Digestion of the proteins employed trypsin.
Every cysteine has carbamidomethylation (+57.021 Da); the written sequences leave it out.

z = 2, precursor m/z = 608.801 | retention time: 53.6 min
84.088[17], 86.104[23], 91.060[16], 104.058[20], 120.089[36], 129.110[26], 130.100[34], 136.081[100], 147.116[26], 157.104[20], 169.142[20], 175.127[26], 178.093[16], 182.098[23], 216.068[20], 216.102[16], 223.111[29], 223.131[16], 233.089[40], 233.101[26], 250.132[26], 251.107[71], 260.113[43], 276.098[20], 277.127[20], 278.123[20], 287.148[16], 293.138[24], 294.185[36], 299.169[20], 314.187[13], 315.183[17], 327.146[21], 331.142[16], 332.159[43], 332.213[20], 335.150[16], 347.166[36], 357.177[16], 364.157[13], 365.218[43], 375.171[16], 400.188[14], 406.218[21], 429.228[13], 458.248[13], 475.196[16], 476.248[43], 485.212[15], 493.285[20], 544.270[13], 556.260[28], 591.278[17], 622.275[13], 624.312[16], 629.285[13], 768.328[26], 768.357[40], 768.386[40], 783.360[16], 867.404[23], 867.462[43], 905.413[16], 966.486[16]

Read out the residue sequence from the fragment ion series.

The neutral mass is 1215.587 Da for the 2+ precursor at m/z 608.801.

The y ladder begins at 19.018 (water plus a proton) and is read from the C-terminus:
y1 147.116: +128.098 = K
y2 294.185: +147.069 = F
y3 365.218: +71.033 = A
y4 493.285: +128.067 = Q
y5 624.312: +131.027 = M
y7 768.357: +144.045 = a gap that could be G + S
y9 966.486: +198.129 = a gap consistent with V + V
Remaining mass between the last y ion and MH+: 250.11 = a gap that could be S + Y

Result: (250.11 Da)(198.129 Da)(144.045 Da)MQAFK, incomplete where a mass is shown.

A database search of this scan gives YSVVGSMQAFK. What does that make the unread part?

- YS: calculated 250.095, observed 250.11
- VV: calculated 198.137, observed 198.129
- GS: calculated 144.053, observed 144.045
Total: 1215.596 Da calculated, 1215.587 Da from the precursor.

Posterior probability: 0.99
Fragment ions: 136.081 -> a(1); 251.107 -> b(2); 365.218 -> y(3); 332.159 -> b(3)-H2O; 476.248 -> y(4)-NH3; 867.462 -> y(8); 233.089 -> b(2)-H2O; 768.357 -> y(7); 294.185 -> y(2); 347.166 -> y(6)-H2O++; 223.111 -> a(2); 147.116 -> y(1); 493.285 -> y(4); 624.312 -> y(5); 905.413 -> b(9)-H2O; 966.486 -> y(9); 331.142 -> internal-MQA; 375.171 -> internal-VGSM